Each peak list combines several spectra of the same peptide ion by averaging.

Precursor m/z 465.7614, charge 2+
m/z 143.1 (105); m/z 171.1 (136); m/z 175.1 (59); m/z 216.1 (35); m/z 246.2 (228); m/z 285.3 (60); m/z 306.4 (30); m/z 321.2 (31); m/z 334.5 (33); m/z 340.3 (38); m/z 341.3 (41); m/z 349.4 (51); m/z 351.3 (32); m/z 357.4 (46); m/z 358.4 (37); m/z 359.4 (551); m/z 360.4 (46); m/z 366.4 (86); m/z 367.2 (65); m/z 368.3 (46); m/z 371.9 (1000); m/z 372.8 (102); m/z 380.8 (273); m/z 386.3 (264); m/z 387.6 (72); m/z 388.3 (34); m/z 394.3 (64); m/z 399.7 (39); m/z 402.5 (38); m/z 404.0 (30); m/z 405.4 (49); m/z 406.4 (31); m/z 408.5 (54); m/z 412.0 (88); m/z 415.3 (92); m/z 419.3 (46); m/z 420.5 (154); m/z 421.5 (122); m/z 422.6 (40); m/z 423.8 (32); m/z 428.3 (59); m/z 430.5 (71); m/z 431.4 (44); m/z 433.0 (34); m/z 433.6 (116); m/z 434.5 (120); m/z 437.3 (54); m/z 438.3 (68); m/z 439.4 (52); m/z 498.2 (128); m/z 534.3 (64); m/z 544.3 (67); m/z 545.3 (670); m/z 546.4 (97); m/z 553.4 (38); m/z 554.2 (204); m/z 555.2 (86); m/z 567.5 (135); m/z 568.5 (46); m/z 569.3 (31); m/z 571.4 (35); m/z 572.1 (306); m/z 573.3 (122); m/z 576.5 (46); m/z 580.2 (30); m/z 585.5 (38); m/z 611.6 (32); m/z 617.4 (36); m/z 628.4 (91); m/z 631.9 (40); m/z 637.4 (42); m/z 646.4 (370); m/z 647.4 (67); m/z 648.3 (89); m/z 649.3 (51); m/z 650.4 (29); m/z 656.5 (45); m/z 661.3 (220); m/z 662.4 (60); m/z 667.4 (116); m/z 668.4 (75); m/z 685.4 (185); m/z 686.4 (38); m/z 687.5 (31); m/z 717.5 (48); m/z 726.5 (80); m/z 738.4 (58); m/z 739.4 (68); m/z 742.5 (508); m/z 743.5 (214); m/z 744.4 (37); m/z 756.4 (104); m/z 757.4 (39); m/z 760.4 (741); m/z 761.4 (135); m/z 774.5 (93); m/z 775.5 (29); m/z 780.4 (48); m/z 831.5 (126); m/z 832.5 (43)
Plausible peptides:
1) GLNTWLAR [99%]
Molecular formula: C42H67N13O11 | Calculated mass: 929.5083 Da | Explained intensity: 49% | Bonds covered: 6 of 7 | Residues whose order the peaks leave open: G1-L2
Interpreted peaks: 371.9 [y6-H2O^2], 760.4 [y6], 545.3 [y4], 359.4 [y3], 646.4 [y5], 380.8 [y6^2], 386.3 [b4], 246.2 [y2], 685.4 [b6], 171.1 [b2], 761.4 [y6 13C], 667.4 [b6-H2O], 143.1 [a2], 756.4 [b7], 546.4 [y4 13C], 628.4 [y5-H2O], 739.4 [b7-NH3], 647.4 [y5 13C], 175.1 [y1], 738.4 [b7-H2O], 360.4 [y3 13C], 341.3 [y3-H2O], 757.4 [b7 13C], 686.4 [b6 13C]

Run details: Species: Escherichia coli. Peptides were fragmented with CID. Fragments were measured at unit resolution, so match them within 0.5 m/z.